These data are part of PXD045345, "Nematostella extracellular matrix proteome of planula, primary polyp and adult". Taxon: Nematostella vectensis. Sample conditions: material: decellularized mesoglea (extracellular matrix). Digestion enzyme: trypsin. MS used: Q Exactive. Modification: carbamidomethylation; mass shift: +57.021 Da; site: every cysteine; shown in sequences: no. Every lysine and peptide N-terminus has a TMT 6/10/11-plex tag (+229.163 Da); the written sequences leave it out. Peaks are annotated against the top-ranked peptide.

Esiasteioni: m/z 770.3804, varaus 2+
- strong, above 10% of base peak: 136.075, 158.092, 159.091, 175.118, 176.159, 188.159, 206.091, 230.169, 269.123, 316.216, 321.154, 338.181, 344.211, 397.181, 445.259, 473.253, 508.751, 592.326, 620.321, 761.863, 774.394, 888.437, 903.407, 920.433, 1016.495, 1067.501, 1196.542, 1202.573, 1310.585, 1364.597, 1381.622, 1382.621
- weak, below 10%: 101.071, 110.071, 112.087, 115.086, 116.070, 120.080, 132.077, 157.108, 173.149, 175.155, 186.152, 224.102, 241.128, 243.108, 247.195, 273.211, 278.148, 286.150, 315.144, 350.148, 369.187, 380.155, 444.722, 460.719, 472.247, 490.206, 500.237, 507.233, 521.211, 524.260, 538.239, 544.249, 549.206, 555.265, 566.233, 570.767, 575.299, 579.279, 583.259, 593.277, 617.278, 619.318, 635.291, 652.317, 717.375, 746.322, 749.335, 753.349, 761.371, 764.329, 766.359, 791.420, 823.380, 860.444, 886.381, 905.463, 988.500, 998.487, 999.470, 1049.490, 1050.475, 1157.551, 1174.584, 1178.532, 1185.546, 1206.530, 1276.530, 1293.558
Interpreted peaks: {"175.118": "y1 +R", "338.181": "y2 +Y", "524.260": "y3 +W", "652.317": "y4 +Q", "766.359": "y5 +N", "823.380": "y6 +G", "920.433": "y7 +P", "460.719": "y7++", "1067.501": "y8 +F", "1196.542": "y9 +E", "344.211": "b1 +N", "473.253": "b2 +E", "620.321": "b3 +F", "717.375": "b4 +P", "774.394": "b5 +G", "888.437": "b6 +N", "1016.495": "b7 +Q", "1202.573": "b8 +W", "157.108": "y1-H2O", "158.092": "y1-NH3", "321.154": "y2-NH3", "507.233": "y3-NH3", "635.291": "y4-NH3", "749.335": "y5-NH3", "903.407": "y7-NH3", "1050.475": "y8-NH3", "1178.532": "y9-H2O", "998.487": "b7-H2O", "999.470": "b7-NH3", "1185.546": "b8-NH3", "316.216": "a1", "445.259": "a2", "592.326": "a3", "860.444": "a6", "988.500": "a7", "1174.584": "a8", "761.371": "p-H2O++", "761.863": "p-NH3++", "243.108": "int(NQ)", "269.123": "int(PGN)", "315.144": "int(QW)", "350.148": "int(WY)", "397.181": "int(PGNQ)", "583.259": "int(PGNQW)", "746.322": "int(PGNQWY)", "101.071": "Imm-Q", "112.087": "Imm-R-NH3", "120.080": "Imm-F", "136.075": "Imm-Y", "159.091": "Imm-W", "230.169": "tag ion"}
Ranked matches:
1) NEFPGNQWYR - 99%
PTMs: only the fixed ones
Molecular formula: C68[13C]4H99N18[15N]O19
Monoisotopic mass: 1538.7469 Da
Bonds covered: 9 of 9
Species: Nematostella vectensis
Neutral mass: 1538.746 Da
Order not fixed by the main ion series: none